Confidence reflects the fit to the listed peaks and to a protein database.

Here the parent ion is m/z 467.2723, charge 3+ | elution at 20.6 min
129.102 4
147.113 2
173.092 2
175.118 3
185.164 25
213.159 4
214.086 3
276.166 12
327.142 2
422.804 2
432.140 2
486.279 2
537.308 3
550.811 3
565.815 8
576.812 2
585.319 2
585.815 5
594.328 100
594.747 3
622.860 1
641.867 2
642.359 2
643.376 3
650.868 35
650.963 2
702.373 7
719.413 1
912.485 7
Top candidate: VISK[GG]RPISETR
Posterior probability: 99%
Alternative assignments: none in contention
PTMs: a diglycine remnant of ubiquitin on K4
Monoisotopic mass: 1398.7943 Da
Error: +0.5 ppm
Matched intensity: 81%
Cleavages seen: 6 of 10
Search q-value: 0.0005
Neutral mass: 1398.795 Da
Order not fixed by the main ion series: K4-R5, P6-E9
Interpreted peaks:
* 594.328 = y9++
* 650.868 = y10++
* 185.164 = a2
* 276.166 = y2
* 702.373 = y6
* 585.815 = y9-NH3++
* 213.159 = b2
* 175.118 = y1
* 550.811 = y8++
* 641.867 = y10-H2O++
* 642.359 = y10-NH3++
* 585.319 = y9-H2O++
* 486.279 = SK[GG]R internal

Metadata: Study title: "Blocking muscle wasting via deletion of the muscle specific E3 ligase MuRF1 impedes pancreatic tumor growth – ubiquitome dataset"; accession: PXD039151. The material is from Mus musculus. The study asks whether the muscle-specific E3 ubiquitin ligase MuRF1 is required for muscle wasting caused by pancreatic cancer. Wild-type and MuRF1 knockout mice received orthotopic KPC pancreatic tumor cells or saline (sham), and tibialis anterior muscles were collected over tumor progression. This dataset covers the ubiquitinome, measured on pooled muscle samples per group. Protease for the digest: trypsin. Which instrument and fragmentation? Orbitrap Fusion Lumos and HCD.